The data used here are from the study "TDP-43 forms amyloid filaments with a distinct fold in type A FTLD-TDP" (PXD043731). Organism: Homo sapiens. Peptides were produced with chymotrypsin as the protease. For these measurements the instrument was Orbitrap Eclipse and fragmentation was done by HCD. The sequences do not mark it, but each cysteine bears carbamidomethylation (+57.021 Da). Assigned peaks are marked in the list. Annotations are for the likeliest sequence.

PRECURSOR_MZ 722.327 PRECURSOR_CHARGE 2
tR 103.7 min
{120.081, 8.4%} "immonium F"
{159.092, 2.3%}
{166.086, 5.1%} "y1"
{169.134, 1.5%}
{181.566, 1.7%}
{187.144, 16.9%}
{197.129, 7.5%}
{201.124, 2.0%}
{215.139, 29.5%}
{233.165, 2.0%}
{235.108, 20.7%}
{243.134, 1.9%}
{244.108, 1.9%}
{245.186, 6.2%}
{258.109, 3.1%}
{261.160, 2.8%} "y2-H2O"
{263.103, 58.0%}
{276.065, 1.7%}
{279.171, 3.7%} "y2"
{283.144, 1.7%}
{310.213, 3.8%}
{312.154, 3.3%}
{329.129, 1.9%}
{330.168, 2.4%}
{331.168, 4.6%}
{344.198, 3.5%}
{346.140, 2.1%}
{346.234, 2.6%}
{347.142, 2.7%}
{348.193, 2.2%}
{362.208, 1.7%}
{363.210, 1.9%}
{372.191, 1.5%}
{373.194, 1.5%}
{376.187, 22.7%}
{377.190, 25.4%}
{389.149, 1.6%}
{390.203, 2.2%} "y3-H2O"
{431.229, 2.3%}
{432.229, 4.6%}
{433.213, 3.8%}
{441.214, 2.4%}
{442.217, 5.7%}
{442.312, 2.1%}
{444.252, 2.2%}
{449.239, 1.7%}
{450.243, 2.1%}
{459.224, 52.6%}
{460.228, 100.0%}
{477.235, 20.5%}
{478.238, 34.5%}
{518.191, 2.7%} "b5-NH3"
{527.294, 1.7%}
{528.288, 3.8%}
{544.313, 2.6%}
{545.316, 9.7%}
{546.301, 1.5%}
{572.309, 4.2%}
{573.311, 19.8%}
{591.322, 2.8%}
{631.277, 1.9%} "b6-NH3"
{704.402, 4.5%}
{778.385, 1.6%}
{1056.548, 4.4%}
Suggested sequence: NGTDFIDCLEIF
Confidence: about even, 60%